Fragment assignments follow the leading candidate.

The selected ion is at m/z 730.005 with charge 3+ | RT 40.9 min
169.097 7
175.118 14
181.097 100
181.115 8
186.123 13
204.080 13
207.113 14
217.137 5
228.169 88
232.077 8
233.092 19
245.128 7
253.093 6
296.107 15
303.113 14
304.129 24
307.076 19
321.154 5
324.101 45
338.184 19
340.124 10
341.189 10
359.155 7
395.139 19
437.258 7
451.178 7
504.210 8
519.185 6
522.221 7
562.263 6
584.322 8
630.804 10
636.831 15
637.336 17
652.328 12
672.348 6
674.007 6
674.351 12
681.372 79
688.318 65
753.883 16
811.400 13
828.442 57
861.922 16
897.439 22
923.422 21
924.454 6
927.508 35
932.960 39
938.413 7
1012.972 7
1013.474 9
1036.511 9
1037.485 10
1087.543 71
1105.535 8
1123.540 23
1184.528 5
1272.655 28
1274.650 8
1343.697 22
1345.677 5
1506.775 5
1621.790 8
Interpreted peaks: y1 +R at 175.118, y2 +Y at 338.184, y3 +V at 437.258, y4 +F at 584.322, y5 +P at 681.372, y5^2 at 341.189, y6 +F at 828.442, y7 +V at 927.508, y8 +C(cam) at 1087.543, y9 +K(cam) at 1272.655, y9^2 at 636.831, y10 +A at 1343.697, y10^2 at 672.348, y11 +Y at 1506.775, y11^2 at 753.883, y12 +D at 1621.790, y12^2 at 811.400, y13^2 +T at 861.922, y14^2 +A at 897.439, y15^2 +A at 932.960, y16^2 +C(cam) at 1012.972, b2 +YC(cam) at 324.101, b3 +A at 395.139, y2-NH3 at 321.154, y15-NH3^2 at 924.454, a2 at 296.107, internal-C(cam)A-CO at 204.080, internal-C(cam)A at 232.077, internal-FP at 245.128, internal-C(cam)AA at 303.113, internal-AATD at 359.155, y9^2 M+1 at 637.336, y16^2 M+1 at 1013.474
Candidate: YC(cam)AATDYAK(cam)C(cam)VFPFVYR (confidence 0.90)
Modifications: carbamidomethylation on C2, carbamidomethylation on K9 and carbamidomethylation on C10; Formula: C101H142N24O27S2; From protein: Fibronectin type-II domain-containing protein (A0A3Q2HEG1); Location: 92-108; Species: Equus caballus; Order not fixed by the main ion series: none

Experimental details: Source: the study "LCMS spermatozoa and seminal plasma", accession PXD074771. Species sampled: Equus caballus. Sample details: material: spermatozoa (semen pellet). Proteins were subjected to digestion with trypsin. Note that the data were acquired on Q Exactive HF with HCD fragmentation.